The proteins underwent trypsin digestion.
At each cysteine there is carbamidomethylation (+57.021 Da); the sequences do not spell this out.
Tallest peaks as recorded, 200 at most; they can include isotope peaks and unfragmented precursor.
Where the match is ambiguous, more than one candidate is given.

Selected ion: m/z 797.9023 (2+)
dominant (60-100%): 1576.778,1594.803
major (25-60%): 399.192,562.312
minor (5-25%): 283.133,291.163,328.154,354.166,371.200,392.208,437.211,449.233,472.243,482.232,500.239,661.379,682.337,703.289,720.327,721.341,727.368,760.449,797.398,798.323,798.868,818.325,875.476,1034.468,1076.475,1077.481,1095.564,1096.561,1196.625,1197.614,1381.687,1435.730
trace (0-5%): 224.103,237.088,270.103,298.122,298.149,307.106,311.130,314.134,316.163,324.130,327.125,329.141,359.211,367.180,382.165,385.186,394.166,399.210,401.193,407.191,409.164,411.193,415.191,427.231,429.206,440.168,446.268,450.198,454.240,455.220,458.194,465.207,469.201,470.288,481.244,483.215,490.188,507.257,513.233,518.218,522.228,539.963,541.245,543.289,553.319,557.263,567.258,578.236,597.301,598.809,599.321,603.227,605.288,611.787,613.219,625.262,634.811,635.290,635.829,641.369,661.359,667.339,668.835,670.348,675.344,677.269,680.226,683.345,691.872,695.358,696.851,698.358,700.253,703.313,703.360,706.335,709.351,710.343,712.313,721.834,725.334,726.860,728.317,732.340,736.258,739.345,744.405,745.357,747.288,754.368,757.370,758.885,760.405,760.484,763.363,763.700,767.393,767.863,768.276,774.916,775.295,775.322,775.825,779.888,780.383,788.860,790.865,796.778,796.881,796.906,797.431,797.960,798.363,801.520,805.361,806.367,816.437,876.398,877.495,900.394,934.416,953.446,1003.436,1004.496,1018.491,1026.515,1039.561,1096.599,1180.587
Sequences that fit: {"AAANATGYDVVLGTGSK": 0.99}
Mods: none
Elemental formula: C68H111N19O25
Calculated mass: 1593.7999 Da
Share of listed intensity explained: 30%
Bonds covered: 13 of 16
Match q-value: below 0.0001
Fragment matches: y6 (562.312); b5 (399.192); y11 (1095.564); b4 (328.154); y7 (661.379); y9 (875.476); b6 (500.239); y5 (449.233); y14 (1381.687); b6-18 (482.232); a5 (371.200); b8 (720.327); y12 (1196.625); y11 13C (1096.561); y14-18^2+ (682.337); b9-17 (818.325); y3 (291.163); y8 (760.449); y4 (392.208); b6-17 (483.215); b7 (557.263); b4-17 (311.130); b10 (934.416); b8-17 (703.313); y12^2+ (598.809); y15^2+ (726.860); b5-17 (382.165)